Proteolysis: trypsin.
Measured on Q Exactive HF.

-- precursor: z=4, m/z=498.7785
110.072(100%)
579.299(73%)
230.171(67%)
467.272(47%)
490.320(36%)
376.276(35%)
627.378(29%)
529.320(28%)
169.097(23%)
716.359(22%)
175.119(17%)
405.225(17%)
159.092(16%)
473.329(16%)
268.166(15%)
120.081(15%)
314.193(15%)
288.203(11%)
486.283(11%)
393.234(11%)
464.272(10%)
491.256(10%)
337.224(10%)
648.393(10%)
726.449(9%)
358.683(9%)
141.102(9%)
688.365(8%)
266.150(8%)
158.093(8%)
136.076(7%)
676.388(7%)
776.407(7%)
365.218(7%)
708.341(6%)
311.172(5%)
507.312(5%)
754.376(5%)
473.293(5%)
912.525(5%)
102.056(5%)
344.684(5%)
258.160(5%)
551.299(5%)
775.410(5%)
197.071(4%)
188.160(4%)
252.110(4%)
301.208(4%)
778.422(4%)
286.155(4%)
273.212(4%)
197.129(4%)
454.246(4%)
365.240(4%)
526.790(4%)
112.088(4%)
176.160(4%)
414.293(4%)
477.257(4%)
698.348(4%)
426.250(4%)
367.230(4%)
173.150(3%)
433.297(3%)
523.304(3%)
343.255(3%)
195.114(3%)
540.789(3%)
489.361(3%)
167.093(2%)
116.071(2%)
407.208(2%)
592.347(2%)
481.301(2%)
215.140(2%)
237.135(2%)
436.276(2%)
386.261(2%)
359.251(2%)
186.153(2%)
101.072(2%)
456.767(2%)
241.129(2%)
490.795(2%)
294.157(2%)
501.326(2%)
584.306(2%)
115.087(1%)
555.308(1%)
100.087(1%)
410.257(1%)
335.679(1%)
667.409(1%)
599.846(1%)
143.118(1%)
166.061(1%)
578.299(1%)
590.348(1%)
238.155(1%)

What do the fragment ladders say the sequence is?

The 4+ precursor ion, m/z 498.7785, has neutral mass 1991.085 Da.

Series: y; read from: C-terminus; start: water plus a proton (19.018):
y1 376.276: +357.258 = K(+229.16)
y2 490.320: +114.044 = N
y3 627.378: +137.058 = H
y4 726.449: +99.071 = V
y5 912.525: +186.076 = W
MH+ - last y ion: 1079.57 = an unassigned stretch

In the b series, reading runs from the N-terminus and begins at a proton (1.007):
b1 393.234: +392.227 = Y with the terminal +229.16
b2 464.272: +71.038 = A
b3 579.299: +115.027 = D
b4 716.359: +137.060 = H

From b 716.359, y 912.525 and the neutral mass: 364.22 = an unassigned stretch

What the steps support is [+229.1629]-YADH[364.22 Da]WVHNK[+229.1629]; they leave the rest open.

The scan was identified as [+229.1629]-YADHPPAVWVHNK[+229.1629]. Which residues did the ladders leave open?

- PPAV: calculated 364.211, observed 364.22
Calculated mass 1991.078 Da; observed 1991.085 Da.

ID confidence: 0.99
Assigned peaks: 110.072 -> H immonium, 579.299 -> b3, 230.171 -> tag ion, 490.320 -> y2, 376.276 -> y1, 627.378 -> y3, 169.097 -> internal PA, 716.359 -> b4, 159.092 -> W immonium, 268.166 -> internal PAV, 314.193 -> y3++, 393.234 -> b1, 464.272 -> b2, 491.256 -> b7++, 726.449 -> y4, 358.683 -> b4++, 141.102 -> internal PA-CO, 688.365 -> a4, 266.150 -> internal PPA, 136.076 -> Y immonium, 365.218 -> internal PPAV, 473.293 -> y2-NH3, 912.525 -> y5, 258.160 -> internal VW-CO, 551.299 -> a3, 252.110 -> internal HN, 286.155 -> internal VW, 454.246 -> internal PAVW, 365.240 -> a1, 698.348 -> b4-H2O, 426.250 -> y9+++, 195.114 -> internal PP, 540.789 -> b8++, 407.208 -> b5++, 237.135 -> internal VH, 436.276 -> a2, 359.251 -> y1-NH3, 456.767 -> y5++, 590.348 -> y8++